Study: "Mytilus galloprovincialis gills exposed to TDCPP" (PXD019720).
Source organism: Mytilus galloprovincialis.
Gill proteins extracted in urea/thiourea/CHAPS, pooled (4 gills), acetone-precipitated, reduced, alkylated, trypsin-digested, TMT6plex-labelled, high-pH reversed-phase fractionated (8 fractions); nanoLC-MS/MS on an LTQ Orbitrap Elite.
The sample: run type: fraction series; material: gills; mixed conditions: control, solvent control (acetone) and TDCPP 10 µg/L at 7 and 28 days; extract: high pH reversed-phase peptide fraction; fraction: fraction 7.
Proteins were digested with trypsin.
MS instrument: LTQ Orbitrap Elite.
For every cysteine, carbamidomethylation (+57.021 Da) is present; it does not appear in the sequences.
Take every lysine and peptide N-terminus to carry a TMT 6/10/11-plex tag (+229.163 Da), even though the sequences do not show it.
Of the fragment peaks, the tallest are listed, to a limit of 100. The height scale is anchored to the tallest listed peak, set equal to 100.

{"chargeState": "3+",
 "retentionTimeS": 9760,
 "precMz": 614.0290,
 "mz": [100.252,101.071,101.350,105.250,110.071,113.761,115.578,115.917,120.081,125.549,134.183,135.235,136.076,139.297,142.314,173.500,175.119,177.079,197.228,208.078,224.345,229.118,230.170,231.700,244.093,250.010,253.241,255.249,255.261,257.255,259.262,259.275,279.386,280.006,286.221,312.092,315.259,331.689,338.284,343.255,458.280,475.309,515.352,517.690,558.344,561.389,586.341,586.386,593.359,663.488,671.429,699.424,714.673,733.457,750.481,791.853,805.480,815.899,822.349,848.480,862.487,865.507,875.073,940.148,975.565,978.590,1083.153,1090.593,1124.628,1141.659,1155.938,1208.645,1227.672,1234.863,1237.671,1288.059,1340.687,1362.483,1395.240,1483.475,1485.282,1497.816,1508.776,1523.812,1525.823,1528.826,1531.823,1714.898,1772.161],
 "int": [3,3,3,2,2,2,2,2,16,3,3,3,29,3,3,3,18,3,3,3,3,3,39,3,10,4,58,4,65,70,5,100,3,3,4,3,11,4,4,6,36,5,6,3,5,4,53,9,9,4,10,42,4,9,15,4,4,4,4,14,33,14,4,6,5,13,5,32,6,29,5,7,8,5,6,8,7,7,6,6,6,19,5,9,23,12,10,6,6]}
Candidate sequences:
1. IDQLYLDFAKR | near certain, 99%
Mods: only the fixed ones
Chemical formula: C80[13C]8H140N18[15N]2O22
Calculated monoisotopic mass: 1839.0660 Da
Precursor mass error: -0.5 ppm
Explained intensity: 45%
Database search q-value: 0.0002
Organism: Mytilus galloprovincialis
Precursor neutral mass: 1839.065 Da
Order not shown by the fragments: A9-K10
What each peak is: immonium Q = 101.071, immonium F = 120.081, immonium Y = 136.076, y1 = 175.119, whole tag = 230.170, a1 = 315.259, b1 = 343.255, b2 = 458.280, y2-NH3 = 515.352, a3 = 558.344, b3 = 586.341, y3-NH3 = 586.386, a4 = 671.429, b4 = 699.424, y4-NH3 = 733.457, y4 = 750.481, y5-NH3 = 848.480, b5 = 862.487, y5 = 865.507, b6 = 975.565, y6 = 978.590, b7 = 1090.593, y7-NH3 = 1124.628, y7 = 1141.659, b8 = 1237.671, y10 = 1497.816